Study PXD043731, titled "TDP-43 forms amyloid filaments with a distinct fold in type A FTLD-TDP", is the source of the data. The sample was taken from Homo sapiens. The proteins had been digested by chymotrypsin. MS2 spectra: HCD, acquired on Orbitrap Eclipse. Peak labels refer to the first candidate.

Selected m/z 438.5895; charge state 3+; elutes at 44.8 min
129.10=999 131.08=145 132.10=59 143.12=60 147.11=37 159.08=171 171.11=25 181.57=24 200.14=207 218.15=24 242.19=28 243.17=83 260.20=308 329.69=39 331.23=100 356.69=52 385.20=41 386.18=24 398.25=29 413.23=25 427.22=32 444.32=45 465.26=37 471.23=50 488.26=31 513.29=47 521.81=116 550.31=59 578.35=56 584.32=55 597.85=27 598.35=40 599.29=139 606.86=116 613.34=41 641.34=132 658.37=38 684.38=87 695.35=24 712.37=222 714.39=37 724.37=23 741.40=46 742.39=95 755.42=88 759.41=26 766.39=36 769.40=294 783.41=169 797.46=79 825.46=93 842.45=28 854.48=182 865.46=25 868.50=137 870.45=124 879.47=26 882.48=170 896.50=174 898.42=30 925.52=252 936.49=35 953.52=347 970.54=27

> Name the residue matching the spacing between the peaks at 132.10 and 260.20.
The distance between the peaks is 128.10, which fits the residue mass of lysine (K), 128.09.

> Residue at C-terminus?
L/I, leucine or isoleucine.

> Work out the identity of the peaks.
132.10 → y1 +L
260.20 → y2 +K
331.23 → y3 +A
444.32 → y4 +L
521.81 → y10 2+
578.35 → y11 2+ +L
606.86 → y12 2+ +G
159.08 → b2 +TG
613.34 → b7
742.39 → b8 +E
870.45 → b9 +Q
242.19 → y2-H2O
243.17 → y2-NH3
513.29 → y10-NH3 2+
597.85 → y12-H2O 2+
598.35 → y12-NH3 2+
724.37 → b8-H2O
131.08 → a2
714.39 → a8
842.45 → a9
398.25 → GLAR internal

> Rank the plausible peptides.
1) TGLARGGEQLAKL (confidence 99%)

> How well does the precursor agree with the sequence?
Error +0.3 ppm vs. calculated m/z 438.5894.